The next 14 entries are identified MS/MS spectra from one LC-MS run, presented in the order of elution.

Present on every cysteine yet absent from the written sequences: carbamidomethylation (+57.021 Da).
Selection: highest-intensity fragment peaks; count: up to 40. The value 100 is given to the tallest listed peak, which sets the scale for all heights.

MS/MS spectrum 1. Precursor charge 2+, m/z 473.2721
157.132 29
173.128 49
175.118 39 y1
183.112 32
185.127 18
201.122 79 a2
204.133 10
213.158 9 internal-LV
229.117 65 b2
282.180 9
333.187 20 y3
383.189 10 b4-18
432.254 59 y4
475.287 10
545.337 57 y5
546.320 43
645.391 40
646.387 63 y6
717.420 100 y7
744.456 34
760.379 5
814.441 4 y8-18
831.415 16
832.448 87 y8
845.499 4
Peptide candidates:
1) IDATLVASR (0.99)
Mods: none | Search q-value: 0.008 | Residues whose order the peaks leave open: A7-S8

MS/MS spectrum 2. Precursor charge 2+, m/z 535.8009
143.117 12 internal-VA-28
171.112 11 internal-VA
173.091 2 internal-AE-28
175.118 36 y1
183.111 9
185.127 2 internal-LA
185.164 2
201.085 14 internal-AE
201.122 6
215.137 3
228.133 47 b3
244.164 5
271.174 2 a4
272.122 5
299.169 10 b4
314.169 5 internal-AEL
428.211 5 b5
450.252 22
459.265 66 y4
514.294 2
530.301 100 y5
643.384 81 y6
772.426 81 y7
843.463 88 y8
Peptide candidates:
1) AGVAELAGQVR (0.99)
Mods: none | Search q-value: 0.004 | Residues whose order the peaks leave open: A1-V3, G8-V10

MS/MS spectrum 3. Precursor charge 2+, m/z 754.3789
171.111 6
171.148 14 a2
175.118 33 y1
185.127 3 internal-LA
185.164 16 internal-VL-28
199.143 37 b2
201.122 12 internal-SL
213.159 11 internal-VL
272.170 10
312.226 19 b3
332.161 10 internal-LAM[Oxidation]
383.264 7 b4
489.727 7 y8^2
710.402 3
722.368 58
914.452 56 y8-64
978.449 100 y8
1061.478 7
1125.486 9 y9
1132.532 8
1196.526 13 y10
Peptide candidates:
1) VVLAM[Oxidation]PETM[Oxidation]SLER (0.90)
Mods: oxidation on M5 and oxidation on M9 | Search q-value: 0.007 | Residues whose order the peaks leave open: P6-E12

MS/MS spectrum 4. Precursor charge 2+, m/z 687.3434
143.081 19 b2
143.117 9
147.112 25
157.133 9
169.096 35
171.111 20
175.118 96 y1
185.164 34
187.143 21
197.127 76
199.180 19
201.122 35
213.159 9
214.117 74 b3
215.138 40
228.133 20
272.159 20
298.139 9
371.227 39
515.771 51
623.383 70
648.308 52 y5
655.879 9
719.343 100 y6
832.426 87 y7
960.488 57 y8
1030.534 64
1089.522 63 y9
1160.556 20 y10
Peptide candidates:
1) AAAAEQLATWGER (0.99)
Mods: none | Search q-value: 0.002 | Residues whose order the peaks leave open: T9-E12

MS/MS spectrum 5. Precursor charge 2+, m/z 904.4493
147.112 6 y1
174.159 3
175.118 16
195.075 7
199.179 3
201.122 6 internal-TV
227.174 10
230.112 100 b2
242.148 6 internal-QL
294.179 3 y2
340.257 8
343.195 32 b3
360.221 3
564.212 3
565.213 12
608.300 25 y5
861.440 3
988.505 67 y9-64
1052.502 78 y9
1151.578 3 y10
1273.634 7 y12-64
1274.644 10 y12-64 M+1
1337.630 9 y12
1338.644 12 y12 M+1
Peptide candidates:
1) TQLQDAVPM[Oxidation]TVGQEFK (0.99)
Mods: oxidation on M9 | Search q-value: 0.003 | Residues whose order the peaks leave open: T1-Q2, D5-A6, P8-V11, G12-E14

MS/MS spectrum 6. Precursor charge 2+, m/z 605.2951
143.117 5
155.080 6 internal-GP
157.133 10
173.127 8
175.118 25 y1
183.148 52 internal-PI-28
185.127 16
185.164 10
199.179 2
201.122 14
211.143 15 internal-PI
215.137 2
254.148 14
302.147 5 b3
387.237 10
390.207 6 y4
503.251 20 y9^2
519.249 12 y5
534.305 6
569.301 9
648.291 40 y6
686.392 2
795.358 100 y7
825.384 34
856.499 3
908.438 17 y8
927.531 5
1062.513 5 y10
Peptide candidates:
1) FGPIFEEASGR (0.90)
Mods: none | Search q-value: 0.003 | Residues whose order the peaks leave open: A8-G10

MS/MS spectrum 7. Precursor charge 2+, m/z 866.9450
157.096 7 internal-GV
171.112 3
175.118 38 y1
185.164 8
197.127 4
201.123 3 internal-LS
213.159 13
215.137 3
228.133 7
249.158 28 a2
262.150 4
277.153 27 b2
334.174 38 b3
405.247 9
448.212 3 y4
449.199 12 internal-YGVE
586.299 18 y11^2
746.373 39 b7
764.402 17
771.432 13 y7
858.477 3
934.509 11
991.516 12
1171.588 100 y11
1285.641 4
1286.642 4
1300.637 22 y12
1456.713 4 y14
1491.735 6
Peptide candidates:
1) IYGVEPSESPLLSEGR (0.99)
Mods: none | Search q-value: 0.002 | Residues whose order the peaks leave open: I1-Y2, P6-S7, E8-S9, P10-L12, S13-G15

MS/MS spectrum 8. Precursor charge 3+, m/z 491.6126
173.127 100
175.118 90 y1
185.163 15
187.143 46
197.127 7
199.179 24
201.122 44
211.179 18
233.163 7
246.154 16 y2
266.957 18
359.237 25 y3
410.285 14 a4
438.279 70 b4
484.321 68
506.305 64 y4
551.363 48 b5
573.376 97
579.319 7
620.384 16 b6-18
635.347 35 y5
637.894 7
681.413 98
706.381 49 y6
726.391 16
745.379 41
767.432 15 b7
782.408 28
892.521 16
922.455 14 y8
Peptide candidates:
1) RAPILSEAEFLAR (0.99)
Mods: none | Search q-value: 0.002 | Residues whose order the peaks leave open: R1-I4, S6-E7

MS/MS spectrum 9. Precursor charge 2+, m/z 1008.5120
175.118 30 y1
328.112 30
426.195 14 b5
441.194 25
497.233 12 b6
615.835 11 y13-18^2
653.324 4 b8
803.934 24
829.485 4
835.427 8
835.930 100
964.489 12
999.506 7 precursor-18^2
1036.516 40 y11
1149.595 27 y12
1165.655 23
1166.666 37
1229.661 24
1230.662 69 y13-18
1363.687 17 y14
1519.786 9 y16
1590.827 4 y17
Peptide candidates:
1) ADPAAAGVDVIGGNVATYAGAR (0.90)
Mods: none | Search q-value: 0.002 | Residues whose order the peaks leave open: A1-A5, G7-V8, D9-V10, G12-A21

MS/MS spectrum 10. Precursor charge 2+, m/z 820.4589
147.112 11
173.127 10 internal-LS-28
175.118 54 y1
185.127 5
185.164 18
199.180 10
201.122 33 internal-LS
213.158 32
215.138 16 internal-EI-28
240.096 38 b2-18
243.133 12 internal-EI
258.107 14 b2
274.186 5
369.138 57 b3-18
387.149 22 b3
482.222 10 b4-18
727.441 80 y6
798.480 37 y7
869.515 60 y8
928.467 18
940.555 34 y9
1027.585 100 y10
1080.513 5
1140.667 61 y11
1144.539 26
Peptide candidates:
1) EQEILSAAAPLIQTR (0.99)
Mods: none | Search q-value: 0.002 | Residues whose order the peaks leave open: E1-Q2, P10-T14

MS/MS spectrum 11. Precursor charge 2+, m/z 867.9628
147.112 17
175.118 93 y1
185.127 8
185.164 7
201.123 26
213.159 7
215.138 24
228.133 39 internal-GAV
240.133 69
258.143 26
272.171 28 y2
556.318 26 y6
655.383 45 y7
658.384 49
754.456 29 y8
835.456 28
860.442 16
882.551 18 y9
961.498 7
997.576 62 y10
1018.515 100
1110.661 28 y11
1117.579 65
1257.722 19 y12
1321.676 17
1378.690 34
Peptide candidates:
1) GAGYEFIDKVVGGAVPR (0.99)
Mods: none | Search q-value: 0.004 | Residues whose order the peaks leave open: G1-E5, G12-V15

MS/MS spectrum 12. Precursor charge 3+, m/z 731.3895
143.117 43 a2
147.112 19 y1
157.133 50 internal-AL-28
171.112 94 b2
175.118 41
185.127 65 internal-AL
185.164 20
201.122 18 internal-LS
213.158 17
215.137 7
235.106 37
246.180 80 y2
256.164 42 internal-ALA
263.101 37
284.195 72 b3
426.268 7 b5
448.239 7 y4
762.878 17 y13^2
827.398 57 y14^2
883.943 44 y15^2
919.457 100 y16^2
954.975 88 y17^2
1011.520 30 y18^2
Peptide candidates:
1) VALAAIEYDADTRELLSDVK (0.90)
Mods: none | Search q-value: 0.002 | Residues whose order the peaks leave open: V1-A2, Y8-L16, S17-D18

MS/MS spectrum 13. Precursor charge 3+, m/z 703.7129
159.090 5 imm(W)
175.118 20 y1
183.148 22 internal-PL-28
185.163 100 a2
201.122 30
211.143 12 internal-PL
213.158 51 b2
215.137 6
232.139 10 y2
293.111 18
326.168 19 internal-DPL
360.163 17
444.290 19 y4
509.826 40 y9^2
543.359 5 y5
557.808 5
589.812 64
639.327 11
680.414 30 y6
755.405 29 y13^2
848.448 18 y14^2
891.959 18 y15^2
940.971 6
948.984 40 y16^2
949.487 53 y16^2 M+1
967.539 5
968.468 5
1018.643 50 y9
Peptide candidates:
1) IVNSWNDFDPLKHVIVGR (0.99)
Mods: none | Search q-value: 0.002 | Residues whose order the peaks leave open: I1-V2, N6-D9, P10-K12, I15-V16

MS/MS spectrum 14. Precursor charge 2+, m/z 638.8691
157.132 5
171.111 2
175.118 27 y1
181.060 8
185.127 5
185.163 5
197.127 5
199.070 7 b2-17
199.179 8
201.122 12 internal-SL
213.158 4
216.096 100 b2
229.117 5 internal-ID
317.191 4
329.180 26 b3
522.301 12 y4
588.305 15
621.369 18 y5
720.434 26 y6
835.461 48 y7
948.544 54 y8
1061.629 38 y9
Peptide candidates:
1) SQIIDVVSLFR (0.99)
Mods: none | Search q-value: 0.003 | Residues whose order the peaks leave open: S1-Q2, S8-F10

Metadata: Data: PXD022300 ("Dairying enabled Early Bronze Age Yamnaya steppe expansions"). Experimental condition: organism: Homo sapiens; material: dental calculus (ancient). Digestion was done with trypsin. Mass spectrometer used: Q Exactive HF.